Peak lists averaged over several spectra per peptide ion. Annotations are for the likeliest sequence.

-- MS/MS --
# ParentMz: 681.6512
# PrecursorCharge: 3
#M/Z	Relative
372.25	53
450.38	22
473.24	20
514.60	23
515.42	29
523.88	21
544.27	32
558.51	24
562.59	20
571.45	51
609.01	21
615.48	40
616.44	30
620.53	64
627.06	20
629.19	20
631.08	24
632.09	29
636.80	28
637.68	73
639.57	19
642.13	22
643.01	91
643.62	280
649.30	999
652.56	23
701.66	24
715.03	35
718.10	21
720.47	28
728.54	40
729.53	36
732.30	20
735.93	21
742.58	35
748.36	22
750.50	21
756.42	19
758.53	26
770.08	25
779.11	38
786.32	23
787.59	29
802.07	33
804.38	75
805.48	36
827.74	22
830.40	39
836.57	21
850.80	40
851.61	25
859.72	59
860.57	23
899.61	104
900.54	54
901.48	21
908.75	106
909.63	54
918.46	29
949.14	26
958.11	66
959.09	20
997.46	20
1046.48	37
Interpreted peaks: 372.25: y(4), 473.24: y(5), 544.27: y(6), 615.48: y(7), 830.40: y(9), 997.46: y(10), 908.75: y(18) 2+, 804.38: b(8), 918.46: b(9), 1046.48: b(10), 558.51: b(11)-H3PO4 2+, 609.01: b(12)-H3PO4 2+, 899.61: y(18)-H2O 2+ or y(10)-H3PO4, 649.30: p-H3PO4 3+, 805.48: b(8) 13C
Interpretation: KVDSTSADNKS(+79.97)TNAATPGAK
Assignment confidence: highly likely
Runners-up: KVDSTSADNKST(+79.97)NAATPGAK, less likely
PTMs: phosphorylation on S11
Molecular formula: C79H136N25O36P
Cleavages seen: 9 of 19
Order taken from the database: K1-V2, D3-D8, T12-N13, P17-K20

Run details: Derived from Plasmodium falciparum. Fragmentation | CID. Fragments were measured at unit resolution, so match them within 0.5 m/z.